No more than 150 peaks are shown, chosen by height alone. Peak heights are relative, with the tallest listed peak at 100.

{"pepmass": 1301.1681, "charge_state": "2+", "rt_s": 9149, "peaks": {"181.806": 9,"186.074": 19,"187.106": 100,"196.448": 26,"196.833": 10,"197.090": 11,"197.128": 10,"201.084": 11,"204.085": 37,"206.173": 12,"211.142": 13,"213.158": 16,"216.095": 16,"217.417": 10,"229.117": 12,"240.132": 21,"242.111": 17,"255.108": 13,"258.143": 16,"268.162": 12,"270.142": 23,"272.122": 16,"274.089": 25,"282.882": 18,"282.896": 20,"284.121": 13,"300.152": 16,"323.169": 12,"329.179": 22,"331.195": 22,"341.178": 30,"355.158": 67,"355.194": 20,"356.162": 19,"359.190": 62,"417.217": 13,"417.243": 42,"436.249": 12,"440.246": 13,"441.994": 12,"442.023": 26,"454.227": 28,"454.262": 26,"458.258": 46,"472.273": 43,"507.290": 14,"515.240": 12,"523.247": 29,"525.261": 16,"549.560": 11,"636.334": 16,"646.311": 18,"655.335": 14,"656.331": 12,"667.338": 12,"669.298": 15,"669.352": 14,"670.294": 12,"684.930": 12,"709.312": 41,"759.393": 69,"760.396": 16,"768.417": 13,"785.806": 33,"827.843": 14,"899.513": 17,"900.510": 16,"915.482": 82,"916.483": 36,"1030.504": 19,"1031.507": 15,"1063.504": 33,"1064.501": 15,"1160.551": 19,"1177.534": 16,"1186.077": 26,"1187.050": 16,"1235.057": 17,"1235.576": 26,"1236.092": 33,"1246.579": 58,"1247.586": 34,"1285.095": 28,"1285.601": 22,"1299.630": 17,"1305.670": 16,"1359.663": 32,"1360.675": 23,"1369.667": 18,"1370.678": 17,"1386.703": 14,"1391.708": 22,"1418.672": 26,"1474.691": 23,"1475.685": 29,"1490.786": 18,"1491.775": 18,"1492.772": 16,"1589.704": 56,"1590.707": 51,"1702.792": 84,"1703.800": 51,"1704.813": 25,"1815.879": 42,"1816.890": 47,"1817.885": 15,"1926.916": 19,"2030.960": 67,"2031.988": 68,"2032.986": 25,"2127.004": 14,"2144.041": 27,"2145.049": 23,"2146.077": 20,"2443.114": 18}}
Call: VSTAVISQLLDDLSEDGVLNDLER
Confidence: 0.98
Modified residues: none; Calculated mass: 2600.3181 Da; Precursor mass error: +1.4 ppm; Share of listed intensity explained: 50%; Bond coverage: 15 of 23
Peak identities: 187.11 is b2 | 1702.79 is y15 | 915.48 is y8 | 759.39 is y6 | 2030.96 is y18 | 359.19 is b4 | 1246.58 is y11 | 1589.70 is y14 | 1703.80 is y15 M+1 | 1590.71 is y14 M+1 | 1816.89 is y16 M+1 | 458.26 is b5 | 417.24 is y3 | 1815.88 is y16 | 916.48 is y8 M+1 | 1247.59 is y11 M+1 | 1359.66 is y12 | 341.18 is b4-H2O | 1475.69 is y13 M+1 | 2144.04 is y19 | 1704.81 is y15 M+2 | 270.14 is b3-H2O | 2145.05 is y19 M+1 | 1360.68 is y12 M+1 | 1474.69 is y13 | 329.18 is internal ISQ | 331.20 is a4 | 1030.50 is y9 | 1926.92 is y17-NH3 | 646.31 is y5 | 899.51 is b9 | 216.10 is internal SQ | 272.12 is internal DGV | 900.51 is b9 M+1 | 760.40 is y6 M+1 | 213.16 is internal VI | 1031.51 is y9 M+1 | 1817.89 is y16 M+2 | 440.25 is b5-H2O | 768.42 is b8-H2O | 515.24 is y4-NH3 | 229.12 is internal LD

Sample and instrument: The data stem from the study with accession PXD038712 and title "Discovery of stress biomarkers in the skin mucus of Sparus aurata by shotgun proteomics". The biological material was derived from Sparus aurata. Recorded for this sample: material: skin mucus; treatment: hypoxia. Protease: trypsin. MS instrument: Q Exactive.